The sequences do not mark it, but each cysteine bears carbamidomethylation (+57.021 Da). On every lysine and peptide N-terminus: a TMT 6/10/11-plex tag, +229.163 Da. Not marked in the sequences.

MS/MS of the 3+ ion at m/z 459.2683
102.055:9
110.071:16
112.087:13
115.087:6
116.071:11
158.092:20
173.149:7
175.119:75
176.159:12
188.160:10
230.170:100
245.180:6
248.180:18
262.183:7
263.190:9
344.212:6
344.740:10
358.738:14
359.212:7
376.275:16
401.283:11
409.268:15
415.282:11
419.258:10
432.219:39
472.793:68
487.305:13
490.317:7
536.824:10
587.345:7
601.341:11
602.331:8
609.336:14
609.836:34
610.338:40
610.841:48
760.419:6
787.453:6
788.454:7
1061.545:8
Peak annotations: 102.055 = immonium E, 112.087 = immonium R-NH3, 158.092 = y1-NH3, 175.119 = y1, 230.170 = whole tag, 358.738 = b2 2+, 359.212 = b1, 415.282 = b3 2+, 432.219 = y3, 472.793 = b4 2+, 536.824 = b5 2+, 601.341 = b6 2+
Rank 1: EKIDQER [0.99]
Mods: only the fixed ones
Elemental formula: C53[13C]8H104N14[15N]2O19
Calculated mass: 1374.7873 Da
Bond coverage: 6 of 6
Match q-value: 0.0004
Species: Mus musculus
Measured neutral mass: 1374.783 Da
Residues the ladder does not order: none

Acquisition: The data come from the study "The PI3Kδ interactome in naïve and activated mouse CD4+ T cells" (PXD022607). The sample derives from Mus musculus. Experimental condition: material: CD4+ T cell blasts; extract: streptavidin affinity purification; mixed: p110δ-AviTag vs control pull-down, unstimulated vs TCR-stimulated. Proteins were cut into peptides with trypsin. Measured on Q Exactive Plus (HCD).